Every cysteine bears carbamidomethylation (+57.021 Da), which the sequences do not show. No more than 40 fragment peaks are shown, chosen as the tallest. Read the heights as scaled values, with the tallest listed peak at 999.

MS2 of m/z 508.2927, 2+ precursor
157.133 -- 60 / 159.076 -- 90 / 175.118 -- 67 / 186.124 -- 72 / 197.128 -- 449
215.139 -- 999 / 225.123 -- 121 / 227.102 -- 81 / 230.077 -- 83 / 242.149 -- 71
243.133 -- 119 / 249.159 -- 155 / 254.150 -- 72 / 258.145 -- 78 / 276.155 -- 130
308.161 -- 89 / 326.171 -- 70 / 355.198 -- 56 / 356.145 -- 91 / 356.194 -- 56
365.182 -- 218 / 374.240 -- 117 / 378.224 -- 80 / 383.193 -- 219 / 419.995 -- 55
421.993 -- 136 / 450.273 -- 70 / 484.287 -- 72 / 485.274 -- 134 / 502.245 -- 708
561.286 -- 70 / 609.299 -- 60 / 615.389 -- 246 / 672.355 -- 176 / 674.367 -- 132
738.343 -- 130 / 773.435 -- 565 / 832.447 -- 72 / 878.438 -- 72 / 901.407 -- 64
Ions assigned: 374.24 y3; 615.39 y5; 243.13 b2; 484.29 y4-H2O; 485.27 y4-NH3; 378.22 y7-H2O²⁺; 225.12 b2-H2O; 383.19 b4-H2O; 215.14 a2; 356.19 int(IQN)
Sequences that fit:
1. EIGTIQNIK (confidence 0.90)
Modifications: none; Intensity explained: 34%; Source protein: cysteine desulfurase (nifS2, O66947); Protein positions: 160-168; Organism: Aquifex aeolicus; Observed mass: 1014.571 Da; Order taken from the database: E1-I2, G3-T4, I5-Q6, N7-K9

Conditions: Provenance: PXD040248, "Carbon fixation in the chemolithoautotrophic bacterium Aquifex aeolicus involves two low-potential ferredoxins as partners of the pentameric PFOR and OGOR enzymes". The sample was obtained from Aquifex aeolicus. Experimental condition: strain: VF5; material: cells; medium: SME mineral medium with thiosulfate under H2/CO2; time: late exponential phase; extract: total protein extract (5% SDS), S-Trap digestion. The protease here was trypsin. Mass spectrometer: Q Exactive. Fragmentation method: HCD.